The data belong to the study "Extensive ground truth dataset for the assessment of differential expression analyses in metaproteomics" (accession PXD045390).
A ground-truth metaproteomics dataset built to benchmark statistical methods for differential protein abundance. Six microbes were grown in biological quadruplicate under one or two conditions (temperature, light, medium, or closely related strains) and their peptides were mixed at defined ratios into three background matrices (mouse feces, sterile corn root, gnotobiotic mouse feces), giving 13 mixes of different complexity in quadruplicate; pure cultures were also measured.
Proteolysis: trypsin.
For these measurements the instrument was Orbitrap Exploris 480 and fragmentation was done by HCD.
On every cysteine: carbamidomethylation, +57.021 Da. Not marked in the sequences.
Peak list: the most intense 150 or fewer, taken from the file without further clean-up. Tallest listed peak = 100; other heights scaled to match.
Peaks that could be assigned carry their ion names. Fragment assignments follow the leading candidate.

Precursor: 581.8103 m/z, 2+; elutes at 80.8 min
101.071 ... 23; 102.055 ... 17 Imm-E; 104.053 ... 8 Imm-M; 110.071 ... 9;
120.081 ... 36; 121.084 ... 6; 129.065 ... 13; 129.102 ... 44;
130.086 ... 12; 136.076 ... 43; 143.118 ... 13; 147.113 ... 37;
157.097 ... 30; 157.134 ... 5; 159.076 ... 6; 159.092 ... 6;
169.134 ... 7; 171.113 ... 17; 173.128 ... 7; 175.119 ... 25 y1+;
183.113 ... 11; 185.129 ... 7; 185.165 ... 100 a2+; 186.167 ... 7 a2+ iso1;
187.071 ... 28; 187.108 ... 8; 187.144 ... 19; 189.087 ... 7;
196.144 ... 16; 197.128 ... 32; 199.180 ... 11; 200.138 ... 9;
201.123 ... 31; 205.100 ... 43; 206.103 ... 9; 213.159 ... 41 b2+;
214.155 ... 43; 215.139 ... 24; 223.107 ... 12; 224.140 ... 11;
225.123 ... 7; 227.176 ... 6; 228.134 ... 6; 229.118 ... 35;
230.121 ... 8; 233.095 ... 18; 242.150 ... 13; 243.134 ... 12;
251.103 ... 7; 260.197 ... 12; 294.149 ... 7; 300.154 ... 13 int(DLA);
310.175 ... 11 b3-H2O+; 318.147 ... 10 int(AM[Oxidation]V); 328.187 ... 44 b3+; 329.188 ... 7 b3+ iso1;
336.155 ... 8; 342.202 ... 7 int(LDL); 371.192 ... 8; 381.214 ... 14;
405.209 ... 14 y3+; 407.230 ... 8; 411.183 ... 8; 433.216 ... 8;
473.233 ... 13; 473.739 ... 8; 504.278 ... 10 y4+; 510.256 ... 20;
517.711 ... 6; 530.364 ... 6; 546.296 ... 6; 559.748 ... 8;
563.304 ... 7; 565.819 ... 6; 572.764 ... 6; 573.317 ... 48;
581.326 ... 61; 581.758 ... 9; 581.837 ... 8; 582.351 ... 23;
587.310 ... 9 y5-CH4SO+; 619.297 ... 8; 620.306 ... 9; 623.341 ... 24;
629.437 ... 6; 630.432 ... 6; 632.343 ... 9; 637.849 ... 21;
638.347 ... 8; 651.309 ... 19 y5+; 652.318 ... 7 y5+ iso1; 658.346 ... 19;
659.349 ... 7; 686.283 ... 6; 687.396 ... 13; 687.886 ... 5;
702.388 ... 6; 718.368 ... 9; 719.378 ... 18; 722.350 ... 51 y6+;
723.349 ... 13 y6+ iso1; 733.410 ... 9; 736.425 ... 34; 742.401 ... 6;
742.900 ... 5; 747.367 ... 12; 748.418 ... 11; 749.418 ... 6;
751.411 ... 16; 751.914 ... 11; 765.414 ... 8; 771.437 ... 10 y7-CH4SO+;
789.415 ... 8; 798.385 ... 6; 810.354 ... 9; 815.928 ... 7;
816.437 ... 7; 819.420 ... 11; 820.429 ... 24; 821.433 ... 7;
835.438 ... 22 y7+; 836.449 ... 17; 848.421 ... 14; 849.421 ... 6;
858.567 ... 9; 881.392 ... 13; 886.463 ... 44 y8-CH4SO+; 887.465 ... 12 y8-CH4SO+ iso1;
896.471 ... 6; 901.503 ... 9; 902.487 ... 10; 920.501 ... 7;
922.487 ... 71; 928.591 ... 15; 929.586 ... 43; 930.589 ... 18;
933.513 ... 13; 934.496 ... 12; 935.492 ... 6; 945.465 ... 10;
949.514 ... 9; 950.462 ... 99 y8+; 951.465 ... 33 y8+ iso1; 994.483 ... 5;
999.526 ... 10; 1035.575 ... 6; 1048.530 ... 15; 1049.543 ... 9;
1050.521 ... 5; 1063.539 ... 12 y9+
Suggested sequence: VLDLAM[Oxidation]VTER
Confidence: near certain
Formula: C49H87N13O17S; Calculated mass: 1161.6064 Da; Explained intensity: 27%; Precursor neutral mass: 1161.606 Da; Order taken from the database: T8-E9
Looks chimeric with: QIGELIEAYK, charge 2, m/z 582.32; its peaks: 147.113 is y1+, 242.150 is b2+, 381.214 is y3+, 510.256 is y4+, 623.341 is y5+, 736.425 is y6+, 922.487 is y8+, 1035.575 is y9+